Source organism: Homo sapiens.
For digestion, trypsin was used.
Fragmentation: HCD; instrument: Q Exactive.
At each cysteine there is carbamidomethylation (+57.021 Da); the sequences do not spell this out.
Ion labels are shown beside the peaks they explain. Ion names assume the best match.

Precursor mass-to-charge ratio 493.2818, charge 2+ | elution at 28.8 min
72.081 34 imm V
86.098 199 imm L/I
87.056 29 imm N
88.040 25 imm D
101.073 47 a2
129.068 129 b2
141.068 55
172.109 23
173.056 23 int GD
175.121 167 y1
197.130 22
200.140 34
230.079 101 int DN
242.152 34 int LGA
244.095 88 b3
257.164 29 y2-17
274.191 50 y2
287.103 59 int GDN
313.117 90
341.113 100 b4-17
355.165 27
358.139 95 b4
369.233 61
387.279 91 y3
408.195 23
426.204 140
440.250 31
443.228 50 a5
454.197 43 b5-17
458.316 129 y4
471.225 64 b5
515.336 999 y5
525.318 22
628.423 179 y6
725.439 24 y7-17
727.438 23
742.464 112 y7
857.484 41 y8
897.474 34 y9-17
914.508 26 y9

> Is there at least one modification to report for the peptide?
No reportable modification.

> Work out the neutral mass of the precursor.
The expression (m/z − 1.00728) × 2 evaluates to 984.549 Da.

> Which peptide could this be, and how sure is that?
AGDNLGALVR (prob. 99%)

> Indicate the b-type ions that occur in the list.
b2, b3, b4 and b5.

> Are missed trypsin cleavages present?
None were missed.

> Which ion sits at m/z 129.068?
m/z 129.068: b2, the first 2 residues (AG), charge 1+.